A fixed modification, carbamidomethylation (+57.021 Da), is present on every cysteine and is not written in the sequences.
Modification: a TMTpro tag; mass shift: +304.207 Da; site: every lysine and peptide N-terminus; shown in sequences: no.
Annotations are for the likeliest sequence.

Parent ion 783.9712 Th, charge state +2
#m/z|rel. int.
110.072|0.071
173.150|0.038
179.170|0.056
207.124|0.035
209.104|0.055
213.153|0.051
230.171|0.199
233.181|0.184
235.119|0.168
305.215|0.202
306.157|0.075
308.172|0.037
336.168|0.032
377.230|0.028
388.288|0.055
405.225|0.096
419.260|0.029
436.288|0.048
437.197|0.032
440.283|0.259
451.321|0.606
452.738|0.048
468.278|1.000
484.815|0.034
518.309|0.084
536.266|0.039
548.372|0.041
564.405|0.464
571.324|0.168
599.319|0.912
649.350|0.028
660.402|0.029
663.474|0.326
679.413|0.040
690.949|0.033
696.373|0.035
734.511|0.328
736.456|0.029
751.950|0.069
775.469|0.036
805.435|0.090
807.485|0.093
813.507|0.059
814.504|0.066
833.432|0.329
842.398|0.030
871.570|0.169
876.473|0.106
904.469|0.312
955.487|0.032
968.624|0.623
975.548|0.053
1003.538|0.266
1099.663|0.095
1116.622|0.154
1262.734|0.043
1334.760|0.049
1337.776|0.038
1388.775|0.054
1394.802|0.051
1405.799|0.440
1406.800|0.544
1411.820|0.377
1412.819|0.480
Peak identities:
451.321  y1 +K
564.405  y2 +L
663.474  y3 +V
734.511  y4 +A
871.570  y5 +H
436.288  y5++
968.624  y6 +P
484.815  y6++
1099.663  y7 +M
468.278  b1 +Y
599.319  b2 +M
696.373  b3 +P
833.432  b4 +H
904.469  b5 +A
452.738  b5++
1003.538  b6 +V
1116.622  b7 +L
440.283  a1
571.324  a2
805.435  a4
876.473  a5
975.548  a6
207.124  internal PH-CO
209.104  internal HA
235.119  internal PH
306.157  internal PHA
308.172  internal HAV
405.225  internal PHAV
437.197  internal MPHA
518.309  internal PHAVL
110.072  Imm-H
305.215  whole tag
Proposed sequence: YMPHAVLK - 99%
Modifications: only the fixed ones
Precursor mass error: +1.9 ppm
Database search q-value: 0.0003
Protein: Pre-mRNA-processing-splicing factor 8 (PRPF8, Q6P2Q9)
Protein positions: 94-101
Protein's organism: Homo sapiens

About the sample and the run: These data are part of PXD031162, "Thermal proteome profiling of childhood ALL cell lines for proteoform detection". Source organism: Homo sapiens. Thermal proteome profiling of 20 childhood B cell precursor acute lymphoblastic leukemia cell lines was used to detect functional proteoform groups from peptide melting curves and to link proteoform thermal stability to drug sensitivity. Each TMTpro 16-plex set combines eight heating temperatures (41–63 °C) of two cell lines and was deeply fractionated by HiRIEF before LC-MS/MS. Sample conditions: material: cells; health: childhood B cell precursor acute lymphoblastic leukemia; extract: soluble protein after heat treatment; fraction: 57. Protease for the digest: trypsin. Peptides were fragmented with HCD and the spectra were recorded on Q Exactive HF.